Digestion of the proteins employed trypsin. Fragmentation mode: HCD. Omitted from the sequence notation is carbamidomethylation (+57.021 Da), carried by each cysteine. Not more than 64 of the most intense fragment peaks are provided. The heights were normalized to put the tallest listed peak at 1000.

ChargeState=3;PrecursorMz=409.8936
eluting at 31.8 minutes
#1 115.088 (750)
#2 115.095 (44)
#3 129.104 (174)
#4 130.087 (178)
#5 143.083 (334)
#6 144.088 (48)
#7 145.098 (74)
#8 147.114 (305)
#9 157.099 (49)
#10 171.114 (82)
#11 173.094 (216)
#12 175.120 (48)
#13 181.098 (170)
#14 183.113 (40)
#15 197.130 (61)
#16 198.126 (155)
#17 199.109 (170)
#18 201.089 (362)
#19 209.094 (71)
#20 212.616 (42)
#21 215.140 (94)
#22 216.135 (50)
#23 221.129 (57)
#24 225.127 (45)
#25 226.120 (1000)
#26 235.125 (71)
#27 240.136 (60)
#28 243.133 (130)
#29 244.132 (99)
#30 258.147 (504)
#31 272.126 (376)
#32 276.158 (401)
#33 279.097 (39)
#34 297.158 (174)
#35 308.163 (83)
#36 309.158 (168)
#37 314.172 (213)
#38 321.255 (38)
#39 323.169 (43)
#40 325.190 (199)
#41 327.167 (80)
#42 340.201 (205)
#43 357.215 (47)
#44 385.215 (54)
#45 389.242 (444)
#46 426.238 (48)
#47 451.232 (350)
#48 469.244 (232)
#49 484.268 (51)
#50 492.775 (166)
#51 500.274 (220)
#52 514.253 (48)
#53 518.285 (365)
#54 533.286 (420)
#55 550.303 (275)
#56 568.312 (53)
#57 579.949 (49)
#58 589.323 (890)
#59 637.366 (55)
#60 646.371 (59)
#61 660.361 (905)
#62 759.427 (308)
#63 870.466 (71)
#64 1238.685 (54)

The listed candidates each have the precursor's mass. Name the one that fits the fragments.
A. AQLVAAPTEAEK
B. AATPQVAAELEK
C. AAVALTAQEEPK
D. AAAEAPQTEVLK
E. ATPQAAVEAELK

B, that is, AATPQVAAELEK. Tally of matched b and y ions: 2 for A, 12 for B, 2 for C, 2 for D and 6 for E.

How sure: very high, 99%
Explained peaks: 226.12 is b3-H2O, 660.36 is y6, 589.32 is y5, 115.09 is a2, 258.15 is y2-H2O, 389.24 is y3, 276.16 is y2, 272.13 is internal AAE, 518.29 is y4, 201.09 is internal AE, 451.23 is b5-H2O, 143.08 is b2, 759.43 is y7, 147.11 is y1, 550.30 is b6-H2O, 469.24 is b5, 500.27 is y4-H2O, 173.09 is internal AT, 314.17 is internal AEL, 325.19 is internal PQV, 130.09 is y1-NH3, 129.10 is y1-H2O, 199.11 is internal TP, 181.10 is internal TP-H2O, 309.16 is internal TPQ-H2O, 492.78 is y9++, 244.13 is b3, 171.11 is internal VA, 327.17 is internal TPQ, 145.10 is internal AT-CO, 870.47 is y8-NH3, 568.31 is b6, 216.14 is a3, 144.09 is b2 M+1, 426.24 is internal TPQV